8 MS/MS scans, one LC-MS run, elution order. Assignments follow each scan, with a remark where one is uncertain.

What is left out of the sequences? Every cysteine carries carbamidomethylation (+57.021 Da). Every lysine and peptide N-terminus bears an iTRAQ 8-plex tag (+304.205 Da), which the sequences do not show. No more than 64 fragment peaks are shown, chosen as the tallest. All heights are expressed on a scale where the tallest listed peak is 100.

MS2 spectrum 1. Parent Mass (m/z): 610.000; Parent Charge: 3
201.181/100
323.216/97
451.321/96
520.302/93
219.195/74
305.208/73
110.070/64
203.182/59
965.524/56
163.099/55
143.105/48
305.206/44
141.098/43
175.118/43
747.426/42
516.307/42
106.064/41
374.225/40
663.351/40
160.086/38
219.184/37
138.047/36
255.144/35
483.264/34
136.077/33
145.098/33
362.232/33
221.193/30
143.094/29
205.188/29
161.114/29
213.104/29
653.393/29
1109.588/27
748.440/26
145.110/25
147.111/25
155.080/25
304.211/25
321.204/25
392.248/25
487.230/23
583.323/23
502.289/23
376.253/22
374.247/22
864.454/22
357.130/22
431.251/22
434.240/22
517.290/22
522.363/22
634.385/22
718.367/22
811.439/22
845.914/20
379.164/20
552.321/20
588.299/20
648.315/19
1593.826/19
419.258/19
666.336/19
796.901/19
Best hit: SGDVSLPGATHVDIR - tentative / PNM(ox)VTPGSDSAK - speculative
Measured neutral mass: 1826.978 Da
Fragment matches (best match): imm. H 110.070 | y(9) 965.524 | y(1) 175.118 | b(4) 663.351 | y(9)^2 483.264 | b(1) 392.248 | y(11)^2 583.323 | y(4) 502.289 | b(2)-H2O 431.251 | y(7) 811.439

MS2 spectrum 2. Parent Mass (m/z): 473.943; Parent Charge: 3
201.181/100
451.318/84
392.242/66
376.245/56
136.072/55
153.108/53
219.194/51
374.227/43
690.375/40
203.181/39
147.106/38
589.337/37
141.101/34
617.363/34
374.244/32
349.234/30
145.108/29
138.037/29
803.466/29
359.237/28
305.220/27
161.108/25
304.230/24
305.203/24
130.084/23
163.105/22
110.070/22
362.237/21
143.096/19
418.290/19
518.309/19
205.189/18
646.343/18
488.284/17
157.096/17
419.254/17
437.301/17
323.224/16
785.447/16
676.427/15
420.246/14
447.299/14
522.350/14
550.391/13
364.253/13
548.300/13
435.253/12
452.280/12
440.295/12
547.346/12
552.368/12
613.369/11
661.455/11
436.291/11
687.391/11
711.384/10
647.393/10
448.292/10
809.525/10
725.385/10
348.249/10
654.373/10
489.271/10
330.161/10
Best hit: SPQLTTEAIR - fair
Measured neutral mass: 1418.807 Da
Fragment matches: b(1) 392.242 | y(6) 690.375 | y(5) 589.337 | b(3) 617.363 | y(7) 803.466 | y(3) 359.237 | y(4) 488.284 | y(7)-H2O 785.447 | a(1) 364.253

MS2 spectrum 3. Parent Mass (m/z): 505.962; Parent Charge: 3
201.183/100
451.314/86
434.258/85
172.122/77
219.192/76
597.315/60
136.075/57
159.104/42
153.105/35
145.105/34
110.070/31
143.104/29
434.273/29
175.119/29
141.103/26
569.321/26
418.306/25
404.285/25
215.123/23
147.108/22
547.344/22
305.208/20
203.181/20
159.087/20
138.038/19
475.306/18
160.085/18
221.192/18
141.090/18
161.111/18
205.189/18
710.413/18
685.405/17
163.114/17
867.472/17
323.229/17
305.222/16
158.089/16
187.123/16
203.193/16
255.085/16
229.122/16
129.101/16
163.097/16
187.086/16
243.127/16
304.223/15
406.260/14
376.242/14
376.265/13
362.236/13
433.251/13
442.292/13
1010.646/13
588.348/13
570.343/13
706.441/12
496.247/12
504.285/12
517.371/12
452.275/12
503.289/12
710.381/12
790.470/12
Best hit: unknown
Measured neutral mass: 1514.864 Da

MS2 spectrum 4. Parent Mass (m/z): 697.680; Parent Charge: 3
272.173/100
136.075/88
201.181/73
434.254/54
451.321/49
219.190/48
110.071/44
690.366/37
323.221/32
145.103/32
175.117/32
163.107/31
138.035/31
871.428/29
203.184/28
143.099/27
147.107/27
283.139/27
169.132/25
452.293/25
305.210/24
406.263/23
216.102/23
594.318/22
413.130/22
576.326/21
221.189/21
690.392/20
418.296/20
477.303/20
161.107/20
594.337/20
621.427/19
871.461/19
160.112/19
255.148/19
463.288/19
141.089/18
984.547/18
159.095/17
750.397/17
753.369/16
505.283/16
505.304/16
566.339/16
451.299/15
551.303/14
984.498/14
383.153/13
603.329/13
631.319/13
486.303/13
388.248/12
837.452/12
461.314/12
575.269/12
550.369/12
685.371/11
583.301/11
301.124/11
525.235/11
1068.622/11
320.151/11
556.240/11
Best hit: TGMYNLYFIHCDPR - tentative
Measured neutral mass: 2090.018 Da
Fragment matches: y(2) 272.173 | imm. Y 136.075 | imm. H 110.071 | y(1) 175.117 | b(5) 871.428 | b(1) 406.263 | b(3) 594.318 | y(2)-NH3 255.148 | b(2) 463.288 | b(6) 984.498

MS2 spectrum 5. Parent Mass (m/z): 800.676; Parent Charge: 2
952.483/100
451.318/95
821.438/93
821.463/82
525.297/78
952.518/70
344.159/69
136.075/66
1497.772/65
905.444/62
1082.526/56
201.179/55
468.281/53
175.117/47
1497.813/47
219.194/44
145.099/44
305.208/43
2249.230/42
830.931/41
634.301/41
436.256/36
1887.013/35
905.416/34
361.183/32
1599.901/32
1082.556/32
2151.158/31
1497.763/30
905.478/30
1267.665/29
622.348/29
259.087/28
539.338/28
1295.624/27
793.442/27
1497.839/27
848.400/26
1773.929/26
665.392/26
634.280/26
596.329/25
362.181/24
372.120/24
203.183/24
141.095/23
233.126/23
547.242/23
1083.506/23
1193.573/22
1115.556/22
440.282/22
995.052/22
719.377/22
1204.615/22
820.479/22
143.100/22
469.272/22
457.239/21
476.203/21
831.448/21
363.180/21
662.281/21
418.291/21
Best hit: not identified
Measured neutral mass: 1599.337 Da

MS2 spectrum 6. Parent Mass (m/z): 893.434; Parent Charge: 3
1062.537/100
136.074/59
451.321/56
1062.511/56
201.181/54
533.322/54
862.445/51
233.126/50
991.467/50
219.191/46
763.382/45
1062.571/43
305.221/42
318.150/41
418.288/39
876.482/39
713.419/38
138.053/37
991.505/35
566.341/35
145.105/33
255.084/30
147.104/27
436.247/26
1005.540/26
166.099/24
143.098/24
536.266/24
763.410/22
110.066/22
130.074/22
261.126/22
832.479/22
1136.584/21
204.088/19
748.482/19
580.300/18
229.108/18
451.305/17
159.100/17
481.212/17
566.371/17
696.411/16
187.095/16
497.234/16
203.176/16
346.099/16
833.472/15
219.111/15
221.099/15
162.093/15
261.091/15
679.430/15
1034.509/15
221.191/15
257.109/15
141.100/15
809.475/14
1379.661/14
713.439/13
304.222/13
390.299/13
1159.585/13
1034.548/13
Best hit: not identified
Measured neutral mass: 2677.280 Da

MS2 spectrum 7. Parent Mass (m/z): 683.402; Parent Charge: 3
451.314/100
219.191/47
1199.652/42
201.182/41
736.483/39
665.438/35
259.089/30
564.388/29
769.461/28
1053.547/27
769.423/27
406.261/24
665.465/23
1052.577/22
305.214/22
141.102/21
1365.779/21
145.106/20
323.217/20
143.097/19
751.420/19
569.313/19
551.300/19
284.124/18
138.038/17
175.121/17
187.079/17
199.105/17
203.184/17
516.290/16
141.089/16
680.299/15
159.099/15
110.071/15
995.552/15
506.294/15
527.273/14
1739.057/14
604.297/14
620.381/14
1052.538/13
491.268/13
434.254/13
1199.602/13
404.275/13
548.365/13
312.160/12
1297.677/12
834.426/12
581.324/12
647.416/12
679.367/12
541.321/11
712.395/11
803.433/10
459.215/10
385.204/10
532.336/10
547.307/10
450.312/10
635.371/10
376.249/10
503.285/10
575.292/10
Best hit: TYISPEGFLATLK - firm
Mods: only the fixed ones
Measured neutral mass: 2047.184 Da
Stretches of unproven order: I3-S4, P5-E6
Fragment matches: y(1) 451.314 | y(4) 736.483 | y(3) 665.438 | y(2) 564.388 | b(4) 769.423 | b(1) 406.261 | b(4)-H2O 751.420 | b(2) 569.313 | b(2)-H2O 551.300 | b(6) 995.552 | b(7) 1052.538 | b(8) 1199.602 | a(2) 541.321

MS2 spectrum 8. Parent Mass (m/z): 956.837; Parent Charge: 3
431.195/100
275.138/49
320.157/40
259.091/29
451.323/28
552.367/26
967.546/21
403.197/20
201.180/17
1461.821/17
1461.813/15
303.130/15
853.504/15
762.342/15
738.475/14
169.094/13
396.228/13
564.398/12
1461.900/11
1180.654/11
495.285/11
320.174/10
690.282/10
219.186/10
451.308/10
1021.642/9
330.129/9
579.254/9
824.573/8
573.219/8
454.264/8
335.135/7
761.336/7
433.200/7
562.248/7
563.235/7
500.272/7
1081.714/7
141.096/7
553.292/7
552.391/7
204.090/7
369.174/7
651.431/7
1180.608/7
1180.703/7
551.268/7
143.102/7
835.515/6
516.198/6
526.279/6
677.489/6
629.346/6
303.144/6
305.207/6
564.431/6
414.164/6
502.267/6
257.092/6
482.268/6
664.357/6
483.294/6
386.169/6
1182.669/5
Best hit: none found
Measured neutral mass: 2867.489 Da

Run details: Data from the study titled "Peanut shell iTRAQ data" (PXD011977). The sample derives from Arachis hypogaea. Experimental condition: run type: fraction series; material: shell; extract: high-pH reversed-phase peptide fraction; itraq channels: mixed treatment conditions. Cleaved with trypsin. The measurements were made on TripleTOF 5600.